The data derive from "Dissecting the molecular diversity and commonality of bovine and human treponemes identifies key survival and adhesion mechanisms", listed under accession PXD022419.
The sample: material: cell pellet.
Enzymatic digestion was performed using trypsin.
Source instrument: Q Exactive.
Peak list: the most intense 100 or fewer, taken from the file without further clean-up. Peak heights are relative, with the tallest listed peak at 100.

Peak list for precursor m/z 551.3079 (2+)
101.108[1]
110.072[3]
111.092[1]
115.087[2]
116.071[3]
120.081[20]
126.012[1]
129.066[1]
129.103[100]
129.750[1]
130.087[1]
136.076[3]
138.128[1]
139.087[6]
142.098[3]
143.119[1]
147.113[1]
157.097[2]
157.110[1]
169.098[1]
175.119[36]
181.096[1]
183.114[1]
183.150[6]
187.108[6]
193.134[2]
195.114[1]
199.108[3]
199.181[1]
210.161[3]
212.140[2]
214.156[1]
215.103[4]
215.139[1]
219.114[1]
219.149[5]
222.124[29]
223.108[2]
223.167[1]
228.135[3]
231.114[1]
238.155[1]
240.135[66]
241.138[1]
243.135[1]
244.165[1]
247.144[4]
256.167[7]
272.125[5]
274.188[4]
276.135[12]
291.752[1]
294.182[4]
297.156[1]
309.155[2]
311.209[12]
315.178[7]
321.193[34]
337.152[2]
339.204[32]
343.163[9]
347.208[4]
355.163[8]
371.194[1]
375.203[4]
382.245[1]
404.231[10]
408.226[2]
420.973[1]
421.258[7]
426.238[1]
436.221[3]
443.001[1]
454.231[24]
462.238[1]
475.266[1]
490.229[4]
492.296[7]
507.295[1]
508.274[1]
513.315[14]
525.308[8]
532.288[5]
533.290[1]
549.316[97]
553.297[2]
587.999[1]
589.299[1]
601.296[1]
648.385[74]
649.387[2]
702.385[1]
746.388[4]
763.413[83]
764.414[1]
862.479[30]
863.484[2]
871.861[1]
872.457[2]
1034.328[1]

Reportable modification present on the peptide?
Yes, it carries cyclisation to pyroglutamate on the N-terminus.

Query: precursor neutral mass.
Evaluating 2 × (m/z − 1.00728) gives 1100.601 Da.

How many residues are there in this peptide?
10 amino acid residues.

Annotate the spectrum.
101.108 K immonium, 120.081 F immonium, 129.066 int. GA, 129.103 int. VG-CO, 157.097 int. VG, 157.110 y1-H2O, 175.119 y1, 187.108 int. VD-CO, 212.140 a2, 215.103 int. VD, 219.114 int. AF, 219.149 int. FV-CO, 222.124 b2-H2O, 223.108 b2-NH3, 228.135 int. VGA, 240.135 b2, 241.138 b2 isotope, 247.144 int. FV, 272.125 int. DVG, 274.188 y2, 276.135 int. GAF, 311.209 a3, 321.193 b3-H2O, 339.204 b3, 343.163 int. DVGA, 371.194 int. VDVG, 375.203 int. VGAF, 404.231 y3-NH3, 421.258 y3, 426.238 a4, 436.221 b4-H2O, 454.231 b4, 475.266 y4-NH3, 492.296 y4, 525.308 a5, 532.288 y5-NH3, 533.290 y5-NH3 isotope, 549.316 y5, 553.297 b5, 648.385 y6, 649.387 y6 isotope, 746.388 y7-NH3, 763.413 y7, 764.414 y7 isotope, 862.479 y8, 863.484 y8 isotope

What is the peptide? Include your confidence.
(pyro)-QKVDVGAFVR
Match probability: 0.99

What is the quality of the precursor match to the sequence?
The computed m/z is 551.3062; the error is therefore +3.1 ppm.

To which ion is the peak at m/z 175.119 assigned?
The peak at m/z 175.119 is y1: the last residue (R), charge 1+.